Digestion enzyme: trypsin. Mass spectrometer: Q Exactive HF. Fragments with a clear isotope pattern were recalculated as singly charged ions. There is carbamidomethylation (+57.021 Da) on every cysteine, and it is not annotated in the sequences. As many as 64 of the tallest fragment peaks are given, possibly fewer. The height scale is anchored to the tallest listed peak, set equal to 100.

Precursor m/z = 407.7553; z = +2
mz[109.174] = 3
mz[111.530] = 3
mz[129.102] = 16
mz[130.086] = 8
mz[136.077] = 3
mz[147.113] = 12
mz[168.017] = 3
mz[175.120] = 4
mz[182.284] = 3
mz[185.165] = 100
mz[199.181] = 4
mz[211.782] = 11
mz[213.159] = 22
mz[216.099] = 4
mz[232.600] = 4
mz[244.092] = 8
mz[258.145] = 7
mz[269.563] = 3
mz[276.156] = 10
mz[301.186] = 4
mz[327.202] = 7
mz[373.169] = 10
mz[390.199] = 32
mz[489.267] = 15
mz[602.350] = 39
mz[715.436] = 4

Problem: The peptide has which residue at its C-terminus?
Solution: Lysine (K)

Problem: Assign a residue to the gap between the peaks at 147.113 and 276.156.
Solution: With a residue mass of 129.043, glutamate (E) matches the gap of 129.043.

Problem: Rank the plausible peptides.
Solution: VILVNEK, 99%

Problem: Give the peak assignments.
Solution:
- 147.113: y1 +K
- 276.156: y2 +E
- 390.199: y3 +N
- 489.267: y4 +V
- 602.350: y5 +L
- 715.436: y6 +I
- 213.159: b2 +VI
- 129.102: y1-H2O
- 130.086: y1-NH3
- 258.145: y2-H2O
- 373.169: y3-NH3
- 185.165: a2
- 216.099: internal-NE-CO
- 244.092: internal-NE
- 327.202: internal-LVN